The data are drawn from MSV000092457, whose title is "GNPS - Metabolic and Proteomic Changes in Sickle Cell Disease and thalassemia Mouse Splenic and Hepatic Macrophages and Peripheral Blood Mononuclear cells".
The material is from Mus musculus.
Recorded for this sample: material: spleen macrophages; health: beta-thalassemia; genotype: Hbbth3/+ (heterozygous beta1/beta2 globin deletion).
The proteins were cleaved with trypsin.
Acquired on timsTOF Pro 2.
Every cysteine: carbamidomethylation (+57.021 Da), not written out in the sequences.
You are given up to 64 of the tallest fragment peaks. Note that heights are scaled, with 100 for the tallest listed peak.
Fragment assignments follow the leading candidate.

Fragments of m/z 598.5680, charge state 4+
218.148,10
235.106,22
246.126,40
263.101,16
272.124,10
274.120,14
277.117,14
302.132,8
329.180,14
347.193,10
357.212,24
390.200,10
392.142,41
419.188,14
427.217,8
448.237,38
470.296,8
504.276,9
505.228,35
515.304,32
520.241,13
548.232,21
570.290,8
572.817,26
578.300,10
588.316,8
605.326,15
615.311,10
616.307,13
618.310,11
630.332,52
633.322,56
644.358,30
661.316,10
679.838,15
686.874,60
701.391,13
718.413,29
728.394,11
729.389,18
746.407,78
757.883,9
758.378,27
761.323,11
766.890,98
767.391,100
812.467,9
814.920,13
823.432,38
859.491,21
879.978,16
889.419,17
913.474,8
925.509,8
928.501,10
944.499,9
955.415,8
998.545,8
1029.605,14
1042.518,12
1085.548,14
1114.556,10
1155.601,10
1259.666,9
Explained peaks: 218.148 = y2; 235.106 = internal DF-CO; 246.126 = internal LC-CO; 263.101 = internal DF; 274.120 = internal LC; 277.117 = internal FE; 302.132 = internal TEA; 329.180 = y3-H2O; 347.193 = y3; 357.212 = b3; 390.200 = internal FEL; 392.142 = internal DFE; 427.217 = internal PVTE; 448.237 = y4; 504.276 = b4; 505.228 = internal DFEL; 515.304 = y9++; 520.241 = internal KDFE; 572.817 = y10++; 605.326 = a5; 615.311 = b5-H2O; 630.332 = y11++; 633.322 = b5; 644.358 = y6; 686.874 = y12++; 718.413 = a6; 728.394 = b6-H2O; 729.389 = b6-NH3; 746.407 = b6; 757.883 = y13-H2O++; 758.378 = y13-NH3++; 766.890 = y13++; 767.391 = y13++ 13C; 814.920 = y14-NH3++; 823.432 = y14++; 859.491 = b7; 879.978 = y15++; 944.499 = y16++; 1029.605 = y9; 1114.556 = b19-NH3++; 1259.666 = y11
Plausible peptides:
1) LKDFELLCLDDTRKPVTEAK (0.99)
Modified residues: only the fixed ones; Elemental formula: C105H175N27O34S; Theoretical neutral mass: 2390.2515 Da; Precursor mass error: -3.6 ppm; Share of listed intensity explained: 81%; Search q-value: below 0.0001; Neutral mass: 2390.243 Da